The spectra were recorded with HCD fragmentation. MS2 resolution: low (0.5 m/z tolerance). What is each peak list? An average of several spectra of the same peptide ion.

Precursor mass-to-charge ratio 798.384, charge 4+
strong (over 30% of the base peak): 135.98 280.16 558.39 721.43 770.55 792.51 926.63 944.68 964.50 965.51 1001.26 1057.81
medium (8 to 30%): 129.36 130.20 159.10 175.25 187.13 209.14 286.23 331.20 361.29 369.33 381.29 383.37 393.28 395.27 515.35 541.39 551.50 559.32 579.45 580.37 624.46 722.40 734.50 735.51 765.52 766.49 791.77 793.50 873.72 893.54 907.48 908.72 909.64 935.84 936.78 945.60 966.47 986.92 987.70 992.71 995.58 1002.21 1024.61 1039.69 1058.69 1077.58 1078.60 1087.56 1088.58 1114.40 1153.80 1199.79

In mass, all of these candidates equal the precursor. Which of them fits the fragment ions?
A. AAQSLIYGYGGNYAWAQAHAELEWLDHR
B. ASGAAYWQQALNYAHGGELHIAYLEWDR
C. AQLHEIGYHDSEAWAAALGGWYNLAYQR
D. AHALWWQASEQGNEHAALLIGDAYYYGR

Option D.

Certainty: 99%
Peaks accounted for: y8 (964.50) | b18++ (1001.26) | y5 (721.43) | y4 (558.39) | b17++ (944.68) | y8 iso1 (965.51) | y6 (792.51) | immonium Y (135.98) | b19++ (1057.81) | b3 (280.16) | b5 (579.45) | y7 (907.48) | y5 iso1 (722.40) | y3 (395.27) | b2 (209.14) | b4 (393.28) | y9 (1077.58) | b6 (765.52) | y4 iso1 (559.32) | y6 iso1 (793.50) | immonium W (159.10) | y1 (175.25) | y9 iso1 (1078.60) | b7 (893.54) | b15++ (873.72) | b5 iso1 (580.37) | b6++ (383.37) | b6 iso1 (766.49) | b20++ or y20++ (1114.40) | y5++ (361.29)